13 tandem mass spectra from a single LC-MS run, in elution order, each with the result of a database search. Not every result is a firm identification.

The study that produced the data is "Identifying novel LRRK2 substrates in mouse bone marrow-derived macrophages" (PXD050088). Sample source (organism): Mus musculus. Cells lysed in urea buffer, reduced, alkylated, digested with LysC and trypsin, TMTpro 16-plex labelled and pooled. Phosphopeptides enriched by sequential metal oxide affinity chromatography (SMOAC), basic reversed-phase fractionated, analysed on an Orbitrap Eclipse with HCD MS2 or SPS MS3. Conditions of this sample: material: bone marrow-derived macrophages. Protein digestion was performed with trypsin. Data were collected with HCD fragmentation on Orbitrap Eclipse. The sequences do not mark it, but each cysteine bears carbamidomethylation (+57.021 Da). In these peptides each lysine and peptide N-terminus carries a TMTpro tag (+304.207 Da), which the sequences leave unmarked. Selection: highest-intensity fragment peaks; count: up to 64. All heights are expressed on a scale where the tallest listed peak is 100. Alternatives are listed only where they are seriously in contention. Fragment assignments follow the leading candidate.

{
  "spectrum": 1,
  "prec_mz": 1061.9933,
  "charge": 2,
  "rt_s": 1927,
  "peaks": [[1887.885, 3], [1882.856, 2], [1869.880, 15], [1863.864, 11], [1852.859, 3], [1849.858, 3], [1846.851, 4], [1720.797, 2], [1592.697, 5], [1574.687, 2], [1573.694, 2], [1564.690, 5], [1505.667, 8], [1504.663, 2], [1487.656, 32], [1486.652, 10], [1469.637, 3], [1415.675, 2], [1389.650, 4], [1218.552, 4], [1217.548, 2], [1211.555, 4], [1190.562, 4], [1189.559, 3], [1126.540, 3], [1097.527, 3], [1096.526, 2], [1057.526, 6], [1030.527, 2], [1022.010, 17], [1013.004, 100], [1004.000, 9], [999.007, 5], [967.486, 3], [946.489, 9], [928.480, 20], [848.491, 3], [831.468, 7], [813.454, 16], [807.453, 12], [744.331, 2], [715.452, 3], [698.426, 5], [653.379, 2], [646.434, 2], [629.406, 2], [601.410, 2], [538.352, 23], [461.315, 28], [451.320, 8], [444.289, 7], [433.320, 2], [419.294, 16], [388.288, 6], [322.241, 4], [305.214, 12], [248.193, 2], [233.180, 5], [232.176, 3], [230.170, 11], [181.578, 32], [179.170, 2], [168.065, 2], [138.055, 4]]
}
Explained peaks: 305.21 [intact tag]; 433.32 [a1]; 451.32 [y1]; 461.32 [b1]; 538.35 [y2]; 601.41 [a3]; 629.41 [b3]; 653.38 [y3]; 698.43 [b4-98]; 807.45 [y5]; 813.45 [b5-98]; 928.48 [b6-98]; 967.49 [y6]; 1057.53 [b7-98]; 1096.53 [y7]; 1097.53 [y7+i]; 1211.56 [y8]; 1217.55 [b8-98]; 1218.55 [b8-98+i]; 1486.65 [b11-98]; 1487.66 [b11-98+i]; 1573.69 [b12-98]; 1574.69 [b12-98+i]
Peptide candidates: {"RPAS(ph)DDECPGDSK with an M+1 precursor": "fairly high, 90%"}
Chemical formula: C71[13C]14H139N20[15N]4O34PS
Calculated monoisotopic mass: 2120.9695 Da
Share of listed intensity explained: 38%

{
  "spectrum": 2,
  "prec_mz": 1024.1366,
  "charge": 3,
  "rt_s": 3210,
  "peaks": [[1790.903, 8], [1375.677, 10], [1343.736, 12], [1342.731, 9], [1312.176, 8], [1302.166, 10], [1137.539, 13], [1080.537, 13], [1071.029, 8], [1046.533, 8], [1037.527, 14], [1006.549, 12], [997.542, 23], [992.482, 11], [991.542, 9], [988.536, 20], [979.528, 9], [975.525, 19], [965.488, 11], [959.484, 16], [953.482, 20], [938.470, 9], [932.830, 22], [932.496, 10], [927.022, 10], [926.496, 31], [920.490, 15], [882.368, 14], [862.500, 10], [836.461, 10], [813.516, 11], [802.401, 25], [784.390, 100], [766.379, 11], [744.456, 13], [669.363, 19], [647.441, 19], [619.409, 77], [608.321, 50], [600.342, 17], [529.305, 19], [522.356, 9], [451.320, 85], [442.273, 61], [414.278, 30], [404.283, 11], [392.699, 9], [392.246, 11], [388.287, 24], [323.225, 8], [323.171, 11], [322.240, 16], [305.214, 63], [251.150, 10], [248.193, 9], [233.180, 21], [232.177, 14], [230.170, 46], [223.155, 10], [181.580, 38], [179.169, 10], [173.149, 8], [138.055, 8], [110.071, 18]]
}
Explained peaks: 110.07 [imm(H)]; 305.21 [intact tag]; 323.17 [PGPA internal]; 392.70 [b5-98^2]; 414.28 [a1]; 442.27 [b1]; 451.32 [y1]; 522.36 [y2]; 529.31 [b2]; 600.34 [b3]; 619.41 [y3]; 669.36 [b4-98]; 784.39 [b5-98]; 862.50 [y6-98]; 882.37 [b5]; 938.47 [b7-98]
Peptide candidates: {"HSAS(ph)DPGPAPVVNSS(ph)SRSSS(ph)PAK": "very low, 20%", "HSAS(ph)DPGPAPVVNSSS(ph)RSSS(ph)PAK": "very low, 15%", "HSAS(ph)DPGPAPVVNS(ph)SSRSSS(ph)PAK": "very low, 15%", "HSAS(ph)DPGPAPVVNSS(ph)SRS(ph)SSPAK": "very low, 5%"}

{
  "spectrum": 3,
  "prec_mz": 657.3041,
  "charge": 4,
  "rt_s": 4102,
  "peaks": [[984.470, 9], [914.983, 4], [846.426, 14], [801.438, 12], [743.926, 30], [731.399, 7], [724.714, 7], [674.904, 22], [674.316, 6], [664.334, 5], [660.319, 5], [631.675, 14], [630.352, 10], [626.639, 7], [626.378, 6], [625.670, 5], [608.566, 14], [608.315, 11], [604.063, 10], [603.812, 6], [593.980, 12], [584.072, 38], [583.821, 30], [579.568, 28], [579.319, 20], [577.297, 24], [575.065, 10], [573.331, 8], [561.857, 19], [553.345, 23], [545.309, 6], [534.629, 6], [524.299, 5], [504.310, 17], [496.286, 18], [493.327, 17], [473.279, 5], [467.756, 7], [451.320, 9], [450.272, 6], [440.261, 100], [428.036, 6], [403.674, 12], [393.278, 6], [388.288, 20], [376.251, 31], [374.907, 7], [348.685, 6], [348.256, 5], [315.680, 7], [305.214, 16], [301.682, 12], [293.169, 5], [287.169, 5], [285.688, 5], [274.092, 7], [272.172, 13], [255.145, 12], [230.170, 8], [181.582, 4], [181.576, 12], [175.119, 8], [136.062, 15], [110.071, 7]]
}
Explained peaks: 110.07 [imm(H)]; 175.12 [y1]; 255.15 [y2-17]; 272.17 [y2]; 305.21 [intact tag]; 348.26 [a1]; 374.91 [y7^3]; 376.25 [b1]; 440.26 [y4]; 450.27 [y9^3]; 493.33 [y6^2]; 504.31 [b2]; 553.35 [y5]; 561.86 [y7^2]; 573.33 [b3-98]; 626.38 [y8^2]; 630.35 [b4-98]; 674.90 [y9^2]; 731.40 [b5-98]; 846.43 [b6-98]
Peptide candidates: {"AQS(ph)GTDS(ph)S(ph)PEHKIPAPR": "fairly high, 95%"}
Chemical formula: C90[13C]14H173N26[15N]4O42P3
Calculated monoisotopic mass: 2625.1888 Da
Error: -0.6 ppm
Share of listed intensity explained: 41%

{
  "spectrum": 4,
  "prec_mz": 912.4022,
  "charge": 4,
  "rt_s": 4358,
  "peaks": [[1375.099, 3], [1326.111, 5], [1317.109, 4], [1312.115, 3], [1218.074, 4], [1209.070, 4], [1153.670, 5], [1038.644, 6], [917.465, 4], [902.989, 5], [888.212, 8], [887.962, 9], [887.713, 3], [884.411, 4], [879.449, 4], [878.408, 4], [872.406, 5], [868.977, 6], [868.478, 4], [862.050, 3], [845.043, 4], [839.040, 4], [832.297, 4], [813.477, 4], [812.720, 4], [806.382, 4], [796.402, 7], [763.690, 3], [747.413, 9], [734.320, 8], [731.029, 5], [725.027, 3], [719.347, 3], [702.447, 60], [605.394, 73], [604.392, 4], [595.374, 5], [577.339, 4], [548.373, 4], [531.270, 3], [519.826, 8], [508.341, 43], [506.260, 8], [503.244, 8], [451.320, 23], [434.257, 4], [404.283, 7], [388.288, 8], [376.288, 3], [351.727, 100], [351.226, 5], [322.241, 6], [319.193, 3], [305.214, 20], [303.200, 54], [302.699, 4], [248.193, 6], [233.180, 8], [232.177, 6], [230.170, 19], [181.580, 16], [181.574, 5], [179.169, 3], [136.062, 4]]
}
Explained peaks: 303.20 [y3^2]; 305.21 [intact tag]; 351.73 [y4^2]; 376.29 [a1]; 404.28 [b1]; 451.32 [y1]; 508.34 [y2]; 519.83 [b4^2]; 531.27 [b8^3]; 577.34 [b5^2]; 605.39 [y3]; 702.45 [y4]; 747.41 [b8-98^2]; 796.40 [b8^2]; 813.48 [y5-18]; 868.48 [b10-98^2]; 868.98 [b10-98^2+i]; 917.47 [b10^2]; 1038.64 [b4]; 1153.67 [b5]
Peptide candidates: {"VSKDDRS(ph)DIES(ph)SS(ph)DDEDSEPPGK": "very low, 20%", "VSKDDRS(ph)DIESS(ph)S(ph)DDEDSEPPGK": "very low, 15%", "VSKDDRS(ph)DIES(ph)S(ph)SDDEDSEPPGK": "very low, 15%", "VSKDDRS(ph)DIESSS(ph)DDEDS(ph)EPPGK": "very low, 15%"}

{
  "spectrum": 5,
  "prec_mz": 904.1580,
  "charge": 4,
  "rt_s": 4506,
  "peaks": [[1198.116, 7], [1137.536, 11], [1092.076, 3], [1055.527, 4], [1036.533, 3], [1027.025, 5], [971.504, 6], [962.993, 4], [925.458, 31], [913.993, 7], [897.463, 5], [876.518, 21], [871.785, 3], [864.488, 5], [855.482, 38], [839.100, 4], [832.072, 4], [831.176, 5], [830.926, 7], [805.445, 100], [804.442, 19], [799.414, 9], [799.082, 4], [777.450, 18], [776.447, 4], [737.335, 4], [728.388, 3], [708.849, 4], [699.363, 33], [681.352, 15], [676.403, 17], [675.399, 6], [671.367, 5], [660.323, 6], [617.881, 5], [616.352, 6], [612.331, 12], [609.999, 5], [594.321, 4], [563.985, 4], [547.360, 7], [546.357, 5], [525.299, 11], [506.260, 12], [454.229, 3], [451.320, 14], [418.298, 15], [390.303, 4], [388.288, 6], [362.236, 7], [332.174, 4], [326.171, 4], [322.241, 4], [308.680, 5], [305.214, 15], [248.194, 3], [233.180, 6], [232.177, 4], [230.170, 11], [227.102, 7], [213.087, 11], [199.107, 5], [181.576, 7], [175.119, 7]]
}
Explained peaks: 175.12 [y1]; 305.21 [intact tag]; 308.68 [y5^2]; 326.17 [PDI internal]; 362.24 [b1]; 454.23 [PDIQ internal]; 525.30 [b2]; 594.32 [b3-18]; 612.33 [b3]; 616.35 [y5]; 617.88 [y8^2]; 671.37 [a4]; 681.35 [b4-18]; 699.36 [b4]; 897.46 [a6]; 925.46 [b6]; 1137.54 [b8]
Peptide candidates: {"GYSSPEPDIQDS(ph)S(ph)GS(ph)EAQSVKPSTRR": "low, 55%", "GYSSPEPDIQDS(ph)SGS(ph)EAQS(ph)VKPSTRR": "very low, 5%", "GYSSPEPDIQDS(ph)S(ph)GSEAQS(ph)VKPSTRR": "very low, 5%", "GYSSPEPDIQDSS(ph)GS(ph)EAQS(ph)VKPSTRR": "very low, 5%"}

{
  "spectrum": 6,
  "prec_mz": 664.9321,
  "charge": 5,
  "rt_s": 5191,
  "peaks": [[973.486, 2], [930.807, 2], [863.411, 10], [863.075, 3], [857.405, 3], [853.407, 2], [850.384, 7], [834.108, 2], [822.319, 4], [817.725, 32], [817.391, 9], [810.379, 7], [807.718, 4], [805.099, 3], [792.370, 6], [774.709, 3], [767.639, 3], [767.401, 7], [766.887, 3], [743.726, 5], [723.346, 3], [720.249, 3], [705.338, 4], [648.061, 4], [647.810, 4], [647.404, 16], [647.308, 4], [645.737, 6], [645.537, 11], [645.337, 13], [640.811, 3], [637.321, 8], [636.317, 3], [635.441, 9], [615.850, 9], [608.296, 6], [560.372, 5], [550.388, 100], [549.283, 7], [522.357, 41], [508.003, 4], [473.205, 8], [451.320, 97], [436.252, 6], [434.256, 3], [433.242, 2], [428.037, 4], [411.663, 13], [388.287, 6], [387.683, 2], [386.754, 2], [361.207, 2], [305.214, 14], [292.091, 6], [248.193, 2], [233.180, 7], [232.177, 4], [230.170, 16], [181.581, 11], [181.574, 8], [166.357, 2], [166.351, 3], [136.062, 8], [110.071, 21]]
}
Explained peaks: 110.07 [imm(H)]; 305.21 [intact tag]; 386.75 [y4^2]; 434.26 [b1]; 451.32 [y1]; 522.36 [y2]; 549.28 [b2]; 635.44 [y3]; 636.32 [b3]; 637.32 [b3+i]; 705.34 [b4-18]; 723.35 [b4]; 792.37 [b5-18]; 810.38 [b5]
Peptide candidates: {"EDSSSLASEDRS(ph)SVEREVAEHLAK with an M+1 precursor": "very low, 30%", "EDSSSLAS(ph)EDRSSVEREVAEHLAK with an M+1 precursor": "very low, 30%", "EDSSSLASEDRSS(ph)VEREVAEHLAK with an M+1 precursor": "very low, 25%"}

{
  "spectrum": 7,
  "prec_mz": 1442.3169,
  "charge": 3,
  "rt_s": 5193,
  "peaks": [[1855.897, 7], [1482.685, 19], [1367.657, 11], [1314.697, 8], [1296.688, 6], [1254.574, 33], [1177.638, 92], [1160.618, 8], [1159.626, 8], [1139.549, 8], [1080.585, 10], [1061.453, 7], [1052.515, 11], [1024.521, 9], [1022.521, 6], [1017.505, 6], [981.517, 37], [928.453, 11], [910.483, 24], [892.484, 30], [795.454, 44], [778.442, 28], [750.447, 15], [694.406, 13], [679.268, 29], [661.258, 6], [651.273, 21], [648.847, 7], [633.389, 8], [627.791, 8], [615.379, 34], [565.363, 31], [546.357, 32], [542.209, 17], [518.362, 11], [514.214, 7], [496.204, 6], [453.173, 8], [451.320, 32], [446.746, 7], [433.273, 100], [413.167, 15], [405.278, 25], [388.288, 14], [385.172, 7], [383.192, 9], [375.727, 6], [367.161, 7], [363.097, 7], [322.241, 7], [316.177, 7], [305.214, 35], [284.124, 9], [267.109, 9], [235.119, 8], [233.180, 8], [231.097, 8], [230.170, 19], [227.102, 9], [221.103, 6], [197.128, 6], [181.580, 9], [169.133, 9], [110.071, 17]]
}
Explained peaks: 110.07 [imm(H)]; 169.13 [PV-28 internal]; 197.13 [PV internal]; 227.10 [PE internal]; 231.10 [TE internal]; 235.12 [HP internal]; 267.11 [EH internal]; 284.12 [PEG internal]; 305.21 [intact tag]; 363.10 [CSD internal]; 383.19 [PVAD internal]; 385.17 [TPEG internal]; 405.28 [a1]; 413.17 [PEGE internal]; 433.27 [b1]; 451.32 [y1]; 453.17 [GEEH internal]; 518.36 [a2]; 542.21 [PEGEE internal]; 546.36 [b2]; 565.36 [y2]; 615.38 [b3-98]; 648.85 [y9-18^2]; 679.27 [PEGEEH internal]; 694.41 [y3]; 778.44 [b4-98]; 795.45 [y4]; 892.48 [b5-98]; 910.48 [y5]; 928.45 [y14^2]; 981.52 [y6]; 1052.52 [b6-98]; 1080.59 [y7]; 1139.55 [b7-98]; 1159.63 [y8-18]; 1160.62 [y8-17]; 1177.64 [y8]; 1254.57 [b8-98]; 1296.69 [y9-18]; 1314.70 [y9]; 1367.66 [b9-98]; 1482.69 [b10-98]; 1855.90 [y14]
Peptide candidates: {"QIS(ph)YNCSDLDQSNVTEETPEGEEHPVADTENK with an M+1 precursor": "high, 98%"}
Chemical formula: C164[13C]14H278N43[15N]4O73PS
Calculated monoisotopic mass: 4322.9295 Da
Share of listed intensity explained: 83%

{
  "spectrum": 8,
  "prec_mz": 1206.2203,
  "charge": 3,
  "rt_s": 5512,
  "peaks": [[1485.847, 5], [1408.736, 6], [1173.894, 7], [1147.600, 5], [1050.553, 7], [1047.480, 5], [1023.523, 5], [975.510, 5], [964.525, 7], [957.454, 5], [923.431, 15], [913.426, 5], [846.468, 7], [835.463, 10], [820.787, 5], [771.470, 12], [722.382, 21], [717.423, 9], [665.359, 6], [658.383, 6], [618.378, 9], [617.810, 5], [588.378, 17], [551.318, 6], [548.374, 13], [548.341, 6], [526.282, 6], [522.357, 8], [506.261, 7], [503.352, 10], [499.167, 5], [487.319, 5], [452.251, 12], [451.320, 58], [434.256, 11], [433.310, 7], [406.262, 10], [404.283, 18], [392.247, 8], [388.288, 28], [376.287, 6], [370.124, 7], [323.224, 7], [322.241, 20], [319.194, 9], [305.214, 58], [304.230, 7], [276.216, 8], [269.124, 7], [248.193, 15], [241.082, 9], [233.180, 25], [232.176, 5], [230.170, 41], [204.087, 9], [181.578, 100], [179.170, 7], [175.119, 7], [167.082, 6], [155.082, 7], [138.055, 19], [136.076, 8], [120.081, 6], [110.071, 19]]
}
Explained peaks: 110.07 [imm(H)]; 305.21 [intact tag]; 433.31 [y1-18]; 451.32 [y1]; 452.25 [b1]; 487.32 [b2-64]; 551.32 [b2]; 588.38 [y2]; 658.38 [b5-64]; 665.36 [b4]; 717.42 [y3]; 722.38 [b5]; 771.47 [b6-64]; 835.46 [b6]; 846.47 [y4]; 975.51 [y5]; 1050.55 [b8]
Peptide candidates: {"M(ox)VGGGLQSAQAS(ph)VPTEEELSS(ph)TEEEHK with an M+2 precursor": "very low, 10%", "M(ox)VGGGLQSAQASVPTEEELS(ph)S(ph)TEEEHK with an M+2 precursor": "very low, 10%", "M(ox)VGGGLQSAQAS(ph)VPTEEELS(ph)STEEEHK with an M+2 precursor": "very low, 10%", "M(ox)VGGGLQSAQAS(ph)VPTEEELSST(ph)EEEHK with an M+2 precursor": "very low, 5%"}

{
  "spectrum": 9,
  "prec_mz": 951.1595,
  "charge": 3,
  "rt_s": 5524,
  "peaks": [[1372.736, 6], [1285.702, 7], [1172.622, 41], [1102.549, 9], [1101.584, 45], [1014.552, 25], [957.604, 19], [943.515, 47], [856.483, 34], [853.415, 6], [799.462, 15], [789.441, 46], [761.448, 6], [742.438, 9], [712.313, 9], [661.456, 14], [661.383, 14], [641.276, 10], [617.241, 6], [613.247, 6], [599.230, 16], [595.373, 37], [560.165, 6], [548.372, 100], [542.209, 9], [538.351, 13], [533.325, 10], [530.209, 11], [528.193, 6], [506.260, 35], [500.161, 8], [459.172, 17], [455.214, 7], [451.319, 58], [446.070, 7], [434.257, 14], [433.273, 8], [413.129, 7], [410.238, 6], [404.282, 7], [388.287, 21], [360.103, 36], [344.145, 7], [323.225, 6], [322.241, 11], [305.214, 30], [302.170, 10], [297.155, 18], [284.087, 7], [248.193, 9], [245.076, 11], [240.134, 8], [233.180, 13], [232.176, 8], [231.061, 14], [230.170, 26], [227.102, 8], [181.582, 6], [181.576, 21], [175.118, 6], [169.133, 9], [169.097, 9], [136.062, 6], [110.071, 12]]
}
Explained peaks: 240.13 [PAA internal]; 297.16 [PAQ internal]; 305.21 [intact tag]; 410.24 [PAQL internal]; 434.26 [b1]; 451.32 [y1]; 455.21 [PVEE internal]; 533.33 [b2]; 548.37 [y2]; 661.38 [b3]; 661.46 [y3]; 761.45 [a4]; 789.44 [b4]; 957.60 [y6]; 1102.55 [b7-98]
Peptide candidates: {"EVQQPS(ph)M(ox)PVEEPAAPAQLPK with an M+1 precursor": "fairly high, 90%"}
Chemical formula: C110[13C]14H203N26[15N]4O41PS
Calculated monoisotopic mass: 2849.4531 Da
Share of listed intensity explained: 34%

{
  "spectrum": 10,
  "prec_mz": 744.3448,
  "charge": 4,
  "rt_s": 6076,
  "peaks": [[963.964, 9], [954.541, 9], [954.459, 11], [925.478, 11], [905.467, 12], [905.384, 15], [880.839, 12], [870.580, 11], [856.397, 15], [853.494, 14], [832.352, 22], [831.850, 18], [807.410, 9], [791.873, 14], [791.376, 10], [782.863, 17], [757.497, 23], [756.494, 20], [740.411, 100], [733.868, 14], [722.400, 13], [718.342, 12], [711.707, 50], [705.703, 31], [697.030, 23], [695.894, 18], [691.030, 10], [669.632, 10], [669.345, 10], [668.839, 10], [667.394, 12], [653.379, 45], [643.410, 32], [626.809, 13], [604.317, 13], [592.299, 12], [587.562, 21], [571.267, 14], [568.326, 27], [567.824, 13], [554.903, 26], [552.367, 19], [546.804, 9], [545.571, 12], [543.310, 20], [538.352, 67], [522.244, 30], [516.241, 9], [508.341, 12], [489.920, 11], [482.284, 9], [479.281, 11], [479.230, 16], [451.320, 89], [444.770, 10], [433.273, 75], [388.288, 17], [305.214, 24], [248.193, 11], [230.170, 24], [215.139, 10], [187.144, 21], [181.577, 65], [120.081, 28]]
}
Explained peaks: 120.08 [imm(F)]; 305.21 [intact tag]; 444.77 [b5^2]; 451.32 [y1]; 479.28 [b6-98^2]; 538.35 [y2]; 543.31 [b7-98^2]; 587.56 [b11^3]; 592.30 [b7^2]; 626.81 [b8-98^2]; 653.38 [y3]; 722.40 [y4-18]; 740.41 [y4]; 831.85 [b11-98^2]; 832.35 [b11-98^2+i]; 853.49 [y5]; 880.84 [b11^2]; 905.38 [b12-98^2]; 954.54 [y6]
Peptide candidates: {"VGRRDS(ph)QS(ph)S(ph)NEFLTISDSK": "high, 98%"}
Chemical formula: C103[13C]14H197N30[15N]4O49P3
Calculated monoisotopic mass: 2973.3533 Da
Error: -1.1 ppm
Share of listed intensity explained: 39%

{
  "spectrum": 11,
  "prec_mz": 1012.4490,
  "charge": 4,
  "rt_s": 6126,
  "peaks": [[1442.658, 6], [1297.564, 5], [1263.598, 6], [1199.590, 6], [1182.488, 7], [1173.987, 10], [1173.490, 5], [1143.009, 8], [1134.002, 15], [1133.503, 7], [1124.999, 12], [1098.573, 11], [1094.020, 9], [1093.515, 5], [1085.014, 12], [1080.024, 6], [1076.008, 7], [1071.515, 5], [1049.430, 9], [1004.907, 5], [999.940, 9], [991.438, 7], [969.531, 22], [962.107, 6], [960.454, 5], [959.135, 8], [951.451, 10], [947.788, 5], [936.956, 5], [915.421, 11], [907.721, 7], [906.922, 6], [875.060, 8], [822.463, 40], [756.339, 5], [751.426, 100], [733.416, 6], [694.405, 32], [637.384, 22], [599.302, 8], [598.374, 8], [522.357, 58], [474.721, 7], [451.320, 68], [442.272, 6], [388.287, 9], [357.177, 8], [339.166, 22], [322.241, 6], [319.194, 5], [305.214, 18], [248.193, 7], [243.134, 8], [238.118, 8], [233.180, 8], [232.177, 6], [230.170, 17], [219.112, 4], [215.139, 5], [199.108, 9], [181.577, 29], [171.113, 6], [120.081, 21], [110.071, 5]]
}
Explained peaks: 110.07 [imm(H)]; 120.08 [imm(F)]; 171.11 [PT-28 internal]; 199.11 [PT internal]; 215.14 [TL internal]; 219.11 [FA internal]; 243.13 [LE internal]; 305.21 [intact tag]; 319.19 [y3^2]; 357.18 [PTGT internal]; 442.27 [b1]; 451.32 [y1]; 474.72 [b5-98^2]; 522.36 [y2]; 598.37 [b2]; 599.30 [PTGTLE internal]; 637.38 [y3]; 694.41 [y4]; 733.42 [y5-18]; 751.43 [y5]; 822.46 [y6]; 969.53 [y7]; 1049.43 [b14-17^2]; 1098.57 [y8]; 1297.56 [b8-98]
Peptide candidates: {"HRS(ph)NS(ph)FSDEREFSAPST(ph)PTGTLEFAGGDAK": "very low, 25%", "HRS(ph)NS(ph)FSDEREFS(ph)APSTPTGTLEFAGGDAK": "very low, 15%", "HRS(ph)NS(ph)FSDEREFSAPS(ph)TPTGTLEFAGGDAK": "very low, 10%", "HRS(ph)NS(ph)FSDEREFSAPSTPT(ph)GTLEFAGGDAK": "very low, 5%"}

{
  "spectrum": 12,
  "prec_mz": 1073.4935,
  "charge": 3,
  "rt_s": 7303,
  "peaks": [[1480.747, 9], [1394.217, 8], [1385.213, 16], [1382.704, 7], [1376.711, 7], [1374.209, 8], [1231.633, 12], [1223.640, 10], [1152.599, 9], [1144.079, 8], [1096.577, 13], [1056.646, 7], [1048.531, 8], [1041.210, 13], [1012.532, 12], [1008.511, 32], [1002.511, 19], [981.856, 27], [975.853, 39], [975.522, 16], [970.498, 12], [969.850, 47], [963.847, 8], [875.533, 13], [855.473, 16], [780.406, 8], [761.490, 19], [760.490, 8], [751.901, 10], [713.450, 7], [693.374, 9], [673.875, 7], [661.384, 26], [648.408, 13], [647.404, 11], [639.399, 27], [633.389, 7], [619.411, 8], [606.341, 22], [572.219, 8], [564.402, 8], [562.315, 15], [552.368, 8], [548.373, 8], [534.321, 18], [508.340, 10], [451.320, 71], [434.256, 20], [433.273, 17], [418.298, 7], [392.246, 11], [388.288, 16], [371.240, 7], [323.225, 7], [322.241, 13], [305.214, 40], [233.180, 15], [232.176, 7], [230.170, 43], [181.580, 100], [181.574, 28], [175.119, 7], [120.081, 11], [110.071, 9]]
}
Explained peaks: 305.21 [intact tag]; 392.25 [b1]; 451.32 [y1]; 552.37 [y2]; 606.34 [b3]; 639.40 [y3]; 693.37 [b4]; 780.41 [b5]; 855.47 [y5]; 970.50 [y6]; 1152.60 [y8-98]; 1223.64 [y9-98]
Peptide candidates: {"SVDSSLGGLS(ph)RS(ph)STVAS(ph)LDTDSTK": "very low, 30%", "SVDSSLGGLS(ph)RSS(ph)TVAS(ph)LDTDSTK": "very low, 25%", "SVDSSLGGLSRS(ph)S(ph)TVAS(ph)LDTDSTK": "very low, 25%"}

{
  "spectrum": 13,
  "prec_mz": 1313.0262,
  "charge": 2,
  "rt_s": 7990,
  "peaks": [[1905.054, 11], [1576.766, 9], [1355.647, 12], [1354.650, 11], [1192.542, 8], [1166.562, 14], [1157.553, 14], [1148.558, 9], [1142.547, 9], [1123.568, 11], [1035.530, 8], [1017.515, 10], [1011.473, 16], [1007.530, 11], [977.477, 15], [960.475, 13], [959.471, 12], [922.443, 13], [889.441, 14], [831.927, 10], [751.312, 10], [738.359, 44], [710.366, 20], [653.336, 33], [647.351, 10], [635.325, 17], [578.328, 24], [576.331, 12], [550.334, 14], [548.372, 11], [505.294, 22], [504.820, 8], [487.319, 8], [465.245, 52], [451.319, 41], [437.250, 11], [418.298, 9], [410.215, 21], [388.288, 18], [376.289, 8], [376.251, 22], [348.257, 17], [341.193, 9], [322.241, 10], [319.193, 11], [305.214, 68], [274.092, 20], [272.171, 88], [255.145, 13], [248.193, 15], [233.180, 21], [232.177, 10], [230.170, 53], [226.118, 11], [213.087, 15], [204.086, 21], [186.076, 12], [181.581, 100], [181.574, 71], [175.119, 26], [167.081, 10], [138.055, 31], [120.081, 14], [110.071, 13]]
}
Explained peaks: 175.12 [y1]; 255.15 [y2-17]; 272.17 [y2]; 305.21 [intact tag]; 341.19 [y3-98]; 437.25 [a1]; 465.25 [b1]; 550.33 [a2]; 578.33 [b2]; 653.34 [y6-98]; 710.37 [a3]; 738.36 [b3]; 751.31 [y6]; 922.44 [b5]; 1007.53 [a6]; 1017.52 [b6-18]; 1035.53 [b6]; 1354.65 [b9-98]; 1355.65 [b9-98+i]
Peptide candidates: {"CICPSLSYS(ph)PASS(ph)PQSS(ph)PR": "low, 50%", "CICPSLS(ph)YSPASS(ph)PQSS(ph)PR": "very low, 20%", "CICPSLSYSPAS(ph)S(ph)PQSS(ph)PR": "very low, 5%", "CICPSLSYS(ph)PAS(ph)SPQSS(ph)PR": "very low, 5%"}